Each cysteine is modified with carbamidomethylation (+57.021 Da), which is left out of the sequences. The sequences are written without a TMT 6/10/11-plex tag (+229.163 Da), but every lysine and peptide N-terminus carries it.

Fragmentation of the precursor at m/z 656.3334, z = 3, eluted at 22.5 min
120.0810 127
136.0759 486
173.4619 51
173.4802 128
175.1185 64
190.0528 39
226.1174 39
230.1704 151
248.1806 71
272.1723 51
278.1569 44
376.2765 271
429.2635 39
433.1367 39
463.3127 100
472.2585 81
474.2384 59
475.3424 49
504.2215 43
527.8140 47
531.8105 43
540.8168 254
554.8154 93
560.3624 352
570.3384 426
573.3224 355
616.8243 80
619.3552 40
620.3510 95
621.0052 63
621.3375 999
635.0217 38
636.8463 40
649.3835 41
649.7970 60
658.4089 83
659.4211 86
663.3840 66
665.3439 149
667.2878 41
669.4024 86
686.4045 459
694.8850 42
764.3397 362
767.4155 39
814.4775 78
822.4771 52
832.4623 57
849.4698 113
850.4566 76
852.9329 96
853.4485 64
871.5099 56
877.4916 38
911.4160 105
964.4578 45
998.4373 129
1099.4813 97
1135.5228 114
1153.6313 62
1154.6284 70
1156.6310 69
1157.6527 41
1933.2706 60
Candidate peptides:
1) W(+3.99)TGSPSDGNYVPQLGR (very low, 35%)
2) other (medium, 65%)
Precursor neutral mass: 1965.978 Da
Annotation: y1 (175.1185); y5 (570.3384); y6 (669.4024); y7 (832.4623); b4 (665.3439); b7 (964.4578); b9 (1135.5228); Y immonium (136.0759); tag ion (230.1704)

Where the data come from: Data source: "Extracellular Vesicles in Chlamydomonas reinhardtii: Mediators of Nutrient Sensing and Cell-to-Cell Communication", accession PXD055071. Derived from Chlamydomonas reinhardtii. Sample details: material: extracellular vesicles from culture medium. Digestion: trypsin. Setup: Orbitrap Fusion, HCD.